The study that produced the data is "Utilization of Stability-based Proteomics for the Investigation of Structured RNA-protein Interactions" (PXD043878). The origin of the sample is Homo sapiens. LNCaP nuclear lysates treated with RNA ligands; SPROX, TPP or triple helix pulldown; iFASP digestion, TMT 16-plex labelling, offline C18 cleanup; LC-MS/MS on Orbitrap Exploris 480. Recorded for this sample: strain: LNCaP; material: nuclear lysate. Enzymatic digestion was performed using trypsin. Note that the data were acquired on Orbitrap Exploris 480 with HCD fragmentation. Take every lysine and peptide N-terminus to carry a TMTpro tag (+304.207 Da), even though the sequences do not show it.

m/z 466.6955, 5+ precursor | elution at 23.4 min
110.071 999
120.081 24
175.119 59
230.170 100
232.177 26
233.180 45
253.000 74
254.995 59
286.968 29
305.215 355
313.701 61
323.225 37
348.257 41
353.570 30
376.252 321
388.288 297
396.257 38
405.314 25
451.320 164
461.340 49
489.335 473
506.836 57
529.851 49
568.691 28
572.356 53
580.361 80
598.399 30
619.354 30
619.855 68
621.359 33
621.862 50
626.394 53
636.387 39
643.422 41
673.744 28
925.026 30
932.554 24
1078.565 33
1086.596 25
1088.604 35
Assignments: 451.320 = y1 +K; 580.361 = y2 +E; 506.836 = y3^2 +K; 572.356 = y4^2 +M; 636.387 = y5^2 +Q; 568.691 = y6^3 +K; 376.252 = b1 +A; 489.335 = b2 +L; 626.394 = b3 +H; 313.701 = b3^2; 529.851 = b4^2 +K; 353.570 = b4^3; 396.257 = b5^3 +Q; 348.257 = a1; 461.340 = a2; 598.399 = a3; 110.071 = Imm-H; 305.215 = tag ion
Best candidate: ALHKQMKEK
Confidence: confident
Modified residues: only the fixed ones; Formula: C80[13C]28H185N19[15N]8O25S; Theoretical neutral mass: 2328.4458 Da; Mass error: -2.0 ppm; Matched intensity: 71%; Backbone bonds with an ion: 8 of 8; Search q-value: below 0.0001; Species: Homo sapiens; Measured neutral mass: 2328.441 Da